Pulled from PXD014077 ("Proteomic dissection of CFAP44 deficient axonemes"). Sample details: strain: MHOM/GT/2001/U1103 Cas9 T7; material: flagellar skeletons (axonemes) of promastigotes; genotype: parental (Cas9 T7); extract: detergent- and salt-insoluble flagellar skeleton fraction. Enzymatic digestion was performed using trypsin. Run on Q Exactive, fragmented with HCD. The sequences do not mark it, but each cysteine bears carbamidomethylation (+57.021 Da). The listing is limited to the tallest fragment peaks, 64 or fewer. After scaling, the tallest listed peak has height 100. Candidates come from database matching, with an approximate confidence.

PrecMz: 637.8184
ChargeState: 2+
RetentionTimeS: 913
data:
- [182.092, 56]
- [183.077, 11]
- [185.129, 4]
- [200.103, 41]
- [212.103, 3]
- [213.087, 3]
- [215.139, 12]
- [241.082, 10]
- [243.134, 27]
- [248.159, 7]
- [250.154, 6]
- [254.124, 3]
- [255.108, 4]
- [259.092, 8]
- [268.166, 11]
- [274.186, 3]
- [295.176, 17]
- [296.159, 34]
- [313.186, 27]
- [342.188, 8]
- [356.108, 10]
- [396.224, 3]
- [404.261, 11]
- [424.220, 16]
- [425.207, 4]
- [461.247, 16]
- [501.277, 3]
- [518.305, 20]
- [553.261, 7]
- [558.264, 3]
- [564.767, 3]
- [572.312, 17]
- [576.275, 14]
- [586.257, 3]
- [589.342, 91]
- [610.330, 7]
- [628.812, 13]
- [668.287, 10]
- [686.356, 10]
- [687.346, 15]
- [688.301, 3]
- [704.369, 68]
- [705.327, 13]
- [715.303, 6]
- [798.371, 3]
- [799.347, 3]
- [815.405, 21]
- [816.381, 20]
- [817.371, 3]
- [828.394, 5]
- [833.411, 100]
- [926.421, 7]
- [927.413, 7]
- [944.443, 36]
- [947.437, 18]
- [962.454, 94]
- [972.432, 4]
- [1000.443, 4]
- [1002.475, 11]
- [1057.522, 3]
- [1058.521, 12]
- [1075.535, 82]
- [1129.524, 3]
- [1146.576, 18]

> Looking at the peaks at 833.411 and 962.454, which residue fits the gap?
Observed 129.043, residue mass 129.043, matched to glutamate (E).

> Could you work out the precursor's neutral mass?
1273.622 Da, where the mass equals 2 times (m/z − 1.00728).

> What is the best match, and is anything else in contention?
QALEEDANRTK (99%)

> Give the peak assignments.
182.092 (b2-H2O); 183.077 (b2-NH3); 185.129 (internal AL); 200.103 (b2); 215.139 (internal LE-CO); 241.082 (internal EE-H2O); 243.134 (internal LE); 248.159 (y2); 259.092 (internal EE); 295.176 (y5^2); 296.159 (b3-NH3); 313.186 (b3); 342.188 (internal ANR); 404.261 (y3); 424.220 (b4-H2O); 425.207 (b4-NH3); 501.277 (y4-NH3); 518.305 (y4); 553.261 (b5-H2O); 564.767 (b10^2); 572.312 (y5-NH3); 589.342 (y5); 628.812 (parent-H2O^2); 668.287 (b6-H2O); 686.356 (y6-H2O); 687.346 (y6-NH3); 704.369 (y6); 815.405 (y7-H2O); 816.381 (y7-NH3); 833.411 (y7); 944.443 (y8-H2O); 962.454 (y8); 1057.522 (y9-H2O); 1075.535 (y9); 1146.576 (y10)

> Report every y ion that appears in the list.
y2, y3, y4, y5, y6, y7, y8, y9 and y10.